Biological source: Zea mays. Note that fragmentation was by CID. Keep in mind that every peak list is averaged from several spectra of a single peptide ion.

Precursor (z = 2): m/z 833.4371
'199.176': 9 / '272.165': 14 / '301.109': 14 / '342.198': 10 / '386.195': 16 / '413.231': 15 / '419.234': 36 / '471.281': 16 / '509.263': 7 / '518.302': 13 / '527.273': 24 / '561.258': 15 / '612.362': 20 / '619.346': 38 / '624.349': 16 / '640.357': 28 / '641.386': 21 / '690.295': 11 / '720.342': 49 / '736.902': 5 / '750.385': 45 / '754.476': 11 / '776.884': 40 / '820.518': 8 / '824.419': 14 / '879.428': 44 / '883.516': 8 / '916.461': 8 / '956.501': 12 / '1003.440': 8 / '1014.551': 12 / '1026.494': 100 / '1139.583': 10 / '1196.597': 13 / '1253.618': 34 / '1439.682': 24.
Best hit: LIN[Deamidated]AGGIFEMTVFPR
ID confidence: secure, 99%
Mods: deamidation on N3; Formula: C77H120N18O21S; Theoretical neutral mass: 1664.8596 Da; Share of listed intensity explained: 79%; Backbone bonds with an ion: 13 of 14
Peak annotations:
'199.176': 9 a2 / '272.165': 14 y2 / '301.109': 14 internal N[Deamidated]AGG / '342.198': 10 b3 / '386.195': 16 ? / '413.231': 15 b4 / '419.234': 36 y3 / '471.281': 16 ? / '509.263': 7 b6-H2O / '518.302': 13 y4 / '527.273': 24 b6 / '561.258': 15 ? / '612.362': 20 a7 / '619.346': 38 y5 / '624.349': 16 ? / '640.357': 28 b7 / '641.386': 21 ? / '690.295': 11 ? / '720.342': 49 y13^2 / '736.902': 5 ? / '750.385': 45 y6 / '754.476': 11 ? / '776.884': 40 y14^2 / '820.518': 8 ? / '824.419': 14 p-H2O^2 / '879.428': 44 y7 / '883.516': 8 ? / '916.461': 8 b9 / '956.501': 12 ? / '1003.440': 8 ? / '1014.551': 12 ? / '1026.494': 100 y8 / '1139.583': 10 y9 / '1196.597': 13 y10 / '1253.618': 34 y11 / '1439.682': 24 y13.